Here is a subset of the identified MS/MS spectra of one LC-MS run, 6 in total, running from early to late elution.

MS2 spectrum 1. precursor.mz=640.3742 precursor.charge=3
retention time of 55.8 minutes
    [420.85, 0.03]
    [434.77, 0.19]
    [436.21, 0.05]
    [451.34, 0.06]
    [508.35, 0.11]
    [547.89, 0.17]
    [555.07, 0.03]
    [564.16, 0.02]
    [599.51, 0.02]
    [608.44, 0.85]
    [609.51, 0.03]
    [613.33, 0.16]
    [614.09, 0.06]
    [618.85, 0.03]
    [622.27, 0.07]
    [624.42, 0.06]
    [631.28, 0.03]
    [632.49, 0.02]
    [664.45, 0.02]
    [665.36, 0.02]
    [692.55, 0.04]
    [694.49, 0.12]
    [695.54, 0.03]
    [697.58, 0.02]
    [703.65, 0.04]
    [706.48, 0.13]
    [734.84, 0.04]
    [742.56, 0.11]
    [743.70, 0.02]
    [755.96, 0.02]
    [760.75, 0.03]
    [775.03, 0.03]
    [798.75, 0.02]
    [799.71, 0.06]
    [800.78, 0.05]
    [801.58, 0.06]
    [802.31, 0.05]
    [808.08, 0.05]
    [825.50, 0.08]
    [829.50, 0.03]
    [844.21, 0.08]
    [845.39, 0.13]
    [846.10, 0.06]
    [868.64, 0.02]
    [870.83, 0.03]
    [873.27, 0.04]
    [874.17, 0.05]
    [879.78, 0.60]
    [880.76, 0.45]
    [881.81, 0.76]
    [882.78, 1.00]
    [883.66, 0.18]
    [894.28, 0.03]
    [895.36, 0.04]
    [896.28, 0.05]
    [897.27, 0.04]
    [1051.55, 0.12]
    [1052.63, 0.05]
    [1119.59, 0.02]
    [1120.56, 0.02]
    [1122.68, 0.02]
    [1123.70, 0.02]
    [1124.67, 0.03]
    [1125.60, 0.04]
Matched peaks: b2(2+) 434.77; b1 436.21; y1 451.34; y2 508.35; b4(2+) 547.89; b5(2+) 613.33; y3 694.49; y3+i 695.54; b6(2+) 706.48; y7(2+) 742.56; y4 825.50; b2 868.64; y6 1051.55; y6+i 1052.63
Proposed peptides:
1. (+304.21)-MK(+304.21)PEMWGK(+304.21), probability 0.99
Chemical formula: C69[13C]21H146N14[15N]6O20S2
Mass error: +0.9 ppm
Backbone bonds with an ion: 6 of 7
Measured neutral mass: 1918.101 Da

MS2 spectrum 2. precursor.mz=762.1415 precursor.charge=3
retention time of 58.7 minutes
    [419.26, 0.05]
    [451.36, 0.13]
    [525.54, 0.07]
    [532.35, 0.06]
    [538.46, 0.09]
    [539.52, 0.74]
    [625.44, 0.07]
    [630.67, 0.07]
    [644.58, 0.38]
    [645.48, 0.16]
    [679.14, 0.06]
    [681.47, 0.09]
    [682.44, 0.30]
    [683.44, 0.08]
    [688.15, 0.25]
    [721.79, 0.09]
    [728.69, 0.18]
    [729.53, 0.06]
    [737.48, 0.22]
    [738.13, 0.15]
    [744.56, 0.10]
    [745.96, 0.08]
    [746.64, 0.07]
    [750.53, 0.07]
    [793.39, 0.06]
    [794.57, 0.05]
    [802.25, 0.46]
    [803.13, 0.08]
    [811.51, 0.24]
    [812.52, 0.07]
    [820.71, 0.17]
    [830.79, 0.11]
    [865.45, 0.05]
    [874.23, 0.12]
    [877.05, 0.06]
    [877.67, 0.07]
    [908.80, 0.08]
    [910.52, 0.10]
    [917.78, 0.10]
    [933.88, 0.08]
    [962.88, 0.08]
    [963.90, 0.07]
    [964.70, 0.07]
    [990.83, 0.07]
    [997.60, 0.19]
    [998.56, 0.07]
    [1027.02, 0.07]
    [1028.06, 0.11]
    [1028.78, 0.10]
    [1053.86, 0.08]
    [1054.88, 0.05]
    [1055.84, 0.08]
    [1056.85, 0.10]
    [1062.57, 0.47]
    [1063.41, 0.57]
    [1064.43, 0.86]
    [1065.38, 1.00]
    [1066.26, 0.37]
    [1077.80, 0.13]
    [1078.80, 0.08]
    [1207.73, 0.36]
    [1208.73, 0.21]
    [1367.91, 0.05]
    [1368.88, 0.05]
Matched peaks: b1 419.26; y1 451.36; b2 532.35; y2 538.46; b4(2+) 539.52; y3 625.44; b6(2+) 644.58; b7-H2O(2+) 679.14; y4 682.44; y4+i 683.44; b7(2+) 688.15; b8-H2O(2+) 728.69; b8(2+) 737.48; b9(2+) 802.25; y5 811.51; y5+i 812.52; y10(2+) 820.71; b10(2+) 830.79; b11(2+) 874.23; y11(2+) 877.05; y6 910.52; b12(2+) 917.78; y12(2+) 933.88; y7 997.60; y7+i 998.56; b4 1077.80; b4+i 1078.80; y9 1207.73; y9+i 1208.73
Proposed peptides:
1. (+304.21)-NLLK(+304.21)PISVEGSSK(+304.21), probability 0.99
Chemical formula: C84[13C]21H181N19[15N]6O29
Mass error: +1.9 ppm
Backbone bonds with an ion: 11 of 12
Measured neutral mass: 2283.403 Da

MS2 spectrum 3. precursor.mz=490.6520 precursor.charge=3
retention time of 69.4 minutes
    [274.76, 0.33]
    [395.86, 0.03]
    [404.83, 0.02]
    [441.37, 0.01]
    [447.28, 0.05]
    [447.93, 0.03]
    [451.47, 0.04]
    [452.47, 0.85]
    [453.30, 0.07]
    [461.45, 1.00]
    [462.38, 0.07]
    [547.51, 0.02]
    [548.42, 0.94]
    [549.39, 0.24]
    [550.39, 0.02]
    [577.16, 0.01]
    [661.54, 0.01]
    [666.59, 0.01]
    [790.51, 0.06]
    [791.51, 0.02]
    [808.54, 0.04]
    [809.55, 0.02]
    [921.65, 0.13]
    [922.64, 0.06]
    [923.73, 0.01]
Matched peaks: y2(2+) 274.76; y4(2+) 404.83; y1 451.47; b1 452.47; b1+i 453.30; y5(2+) 461.45; y2 548.42; y3 661.54; y4 808.54; b4 809.55; y5 921.65; b5 922.64; b5+i 923.73
Proposed peptides:
1. (+304.21)-FPLFLPK(+304.21), probability 0.99
Chemical formula: C62[13C]14H118N10[15N]4O14
Mass error: +2.6 ppm
Backbone bonds with an ion: 6 of 6
Measured neutral mass: 1468.934 Da

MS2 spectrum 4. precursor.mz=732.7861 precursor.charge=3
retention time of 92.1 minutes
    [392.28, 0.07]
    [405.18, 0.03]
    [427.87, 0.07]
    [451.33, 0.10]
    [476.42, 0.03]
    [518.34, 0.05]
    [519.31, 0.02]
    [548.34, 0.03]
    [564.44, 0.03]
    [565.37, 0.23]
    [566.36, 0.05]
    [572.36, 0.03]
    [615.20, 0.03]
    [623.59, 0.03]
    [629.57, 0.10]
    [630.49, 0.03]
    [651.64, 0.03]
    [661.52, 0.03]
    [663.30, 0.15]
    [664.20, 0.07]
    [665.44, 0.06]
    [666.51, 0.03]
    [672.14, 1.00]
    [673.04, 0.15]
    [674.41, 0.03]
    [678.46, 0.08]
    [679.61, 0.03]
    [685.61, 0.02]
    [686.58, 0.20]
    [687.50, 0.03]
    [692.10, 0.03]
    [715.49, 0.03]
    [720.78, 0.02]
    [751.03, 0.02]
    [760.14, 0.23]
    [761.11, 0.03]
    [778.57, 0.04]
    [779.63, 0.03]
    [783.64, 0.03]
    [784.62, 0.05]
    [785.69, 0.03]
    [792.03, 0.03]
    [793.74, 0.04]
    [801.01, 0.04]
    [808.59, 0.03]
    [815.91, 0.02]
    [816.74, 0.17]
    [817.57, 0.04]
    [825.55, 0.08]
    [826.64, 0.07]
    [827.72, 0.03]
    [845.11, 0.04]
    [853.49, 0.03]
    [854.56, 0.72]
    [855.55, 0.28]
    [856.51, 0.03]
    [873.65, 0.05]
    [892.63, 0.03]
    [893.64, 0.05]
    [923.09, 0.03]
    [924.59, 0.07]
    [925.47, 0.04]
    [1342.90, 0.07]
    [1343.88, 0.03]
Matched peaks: y1 451.33; b8(2+) 476.42; y2-NH3 548.34; y2 565.37; y2+i 566.36; b3 572.36; y8(2+) 623.59; b4 629.57; b4+i 630.49; y9(2+) 672.14; y3 678.46; y3+i 679.61; b12(2+) 686.58; b13(2+) 760.14; b6 783.64; y12(2+) 784.62; b14(2+) 816.74; y4 825.55; b7 854.56; b7+i 855.55; b15(2+) 873.65; y9 1342.90; y9+i 1343.88
Proposed peptides:
1. (+304.21)-GPLGPGAPPPLLFLNK(+304.21), probability 0.99
Chemical formula: C93[13C]14H172N20[15N]4O24
Mass error: +1.7 ppm
Backbone bonds with an ion: 9 of 15
Measured neutral mass: 2195.336 Da

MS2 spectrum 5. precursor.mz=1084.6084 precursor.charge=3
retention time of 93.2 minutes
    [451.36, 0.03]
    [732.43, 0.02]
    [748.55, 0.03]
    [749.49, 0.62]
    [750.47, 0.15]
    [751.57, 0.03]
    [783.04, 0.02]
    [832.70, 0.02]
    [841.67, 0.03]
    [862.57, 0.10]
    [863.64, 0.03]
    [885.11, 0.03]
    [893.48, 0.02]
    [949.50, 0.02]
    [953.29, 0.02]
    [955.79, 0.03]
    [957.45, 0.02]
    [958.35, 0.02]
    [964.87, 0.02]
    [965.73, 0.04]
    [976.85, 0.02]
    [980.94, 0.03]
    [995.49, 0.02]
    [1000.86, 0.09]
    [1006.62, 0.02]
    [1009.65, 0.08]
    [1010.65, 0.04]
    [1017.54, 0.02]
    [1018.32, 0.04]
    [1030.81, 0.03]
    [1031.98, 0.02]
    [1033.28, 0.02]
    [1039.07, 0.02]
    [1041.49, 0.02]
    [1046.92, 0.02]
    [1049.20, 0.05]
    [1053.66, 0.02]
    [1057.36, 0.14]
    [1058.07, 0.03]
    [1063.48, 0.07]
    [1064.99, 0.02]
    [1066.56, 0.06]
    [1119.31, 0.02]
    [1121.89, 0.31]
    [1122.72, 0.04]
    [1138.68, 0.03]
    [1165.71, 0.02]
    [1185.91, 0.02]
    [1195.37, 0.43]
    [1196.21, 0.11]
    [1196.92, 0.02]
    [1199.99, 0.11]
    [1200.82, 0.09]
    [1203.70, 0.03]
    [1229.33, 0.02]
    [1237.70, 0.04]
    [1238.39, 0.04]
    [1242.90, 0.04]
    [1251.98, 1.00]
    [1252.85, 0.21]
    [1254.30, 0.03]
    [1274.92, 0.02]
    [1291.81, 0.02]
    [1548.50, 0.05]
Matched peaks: y1 451.36; y4-NH3 732.43; b8(2+) 748.55; y4 749.49; y4+i 750.47; b10(2+) 841.67; y5 862.57; y5+i 863.64; b11(2+) 885.11; b3 965.73; b13(2+) 1000.86; y6 1009.65; y6+i 1010.65; b14(2+) 1057.36; b15(2+) 1121.89; y7 1138.68; b5 1165.71; b16(2+) 1195.37; b17(2+) 1251.98
Proposed peptides:
1. (+304.21)-K(+304.21)LDSLGLC(+57.02)SVSC(+57.02)ALEFIPNSK(+304.21) via the M+1 peak, probability 0.99
Chemical formula: C125[13C]21H243N29[15N]6O42S2
Backbone bonds with an ion: 11 of 20
Measured neutral mass: 3250.803 Da (M+1 peak)

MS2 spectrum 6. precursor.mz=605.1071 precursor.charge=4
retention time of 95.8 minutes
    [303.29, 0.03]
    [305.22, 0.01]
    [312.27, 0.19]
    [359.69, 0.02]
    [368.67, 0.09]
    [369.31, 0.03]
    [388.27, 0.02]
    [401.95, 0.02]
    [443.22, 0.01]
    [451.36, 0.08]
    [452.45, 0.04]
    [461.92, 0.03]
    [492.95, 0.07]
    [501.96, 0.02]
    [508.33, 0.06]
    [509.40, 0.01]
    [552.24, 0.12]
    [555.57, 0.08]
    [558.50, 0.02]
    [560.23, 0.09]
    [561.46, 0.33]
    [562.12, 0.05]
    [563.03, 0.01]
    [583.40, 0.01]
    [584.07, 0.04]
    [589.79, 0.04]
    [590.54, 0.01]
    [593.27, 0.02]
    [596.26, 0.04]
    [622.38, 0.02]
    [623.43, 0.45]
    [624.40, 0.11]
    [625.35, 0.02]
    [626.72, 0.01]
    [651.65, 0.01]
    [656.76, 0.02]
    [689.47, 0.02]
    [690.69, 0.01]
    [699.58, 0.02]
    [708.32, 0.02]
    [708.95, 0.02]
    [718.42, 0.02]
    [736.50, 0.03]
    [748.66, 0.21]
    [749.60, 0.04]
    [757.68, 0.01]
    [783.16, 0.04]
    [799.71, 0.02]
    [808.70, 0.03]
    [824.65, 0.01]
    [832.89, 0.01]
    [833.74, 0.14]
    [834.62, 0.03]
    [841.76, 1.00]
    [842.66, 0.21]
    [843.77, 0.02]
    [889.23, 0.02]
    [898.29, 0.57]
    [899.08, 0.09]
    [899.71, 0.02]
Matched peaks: y3(2+) 312.27; y4(2+) 368.67; y1 451.36; y2 508.33; y2+i 509.40; b8(2+) 558.50; y3 623.43; y3+i 624.40; y4 736.50; b11(2+) 748.66; y11(2+) 808.70; b12(2+) 841.76; b13(2+) 898.29
Proposed peptides:
1. (+304.21)-VVSVLTVLHQDWLN(+0.98)GK(+304.21), probability 0.98
Chemical formula: C99[13C]14H183N23[15N]4O30
Mass error: +0.7 ppm
Backbone bonds with an ion: 7 of 15
Measured neutral mass: 2416.399 Da

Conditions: The sample originates from Homo sapiens. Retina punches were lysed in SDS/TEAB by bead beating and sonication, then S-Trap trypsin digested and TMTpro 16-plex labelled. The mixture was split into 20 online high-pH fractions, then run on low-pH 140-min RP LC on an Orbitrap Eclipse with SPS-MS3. The sample: material: retina (macular punch inferior to fovea); mixed in multiplex: post-mortem interval 12 h and 18 h, 7 donors; fraction: high pH fraction 40% acetonitrile. The proteins had been digested by trypsin. Peptides were fragmented with CID and the spectra were recorded on Orbitrap Eclipse. Fragment masses are of low resolution, good to about 0.5 m/z.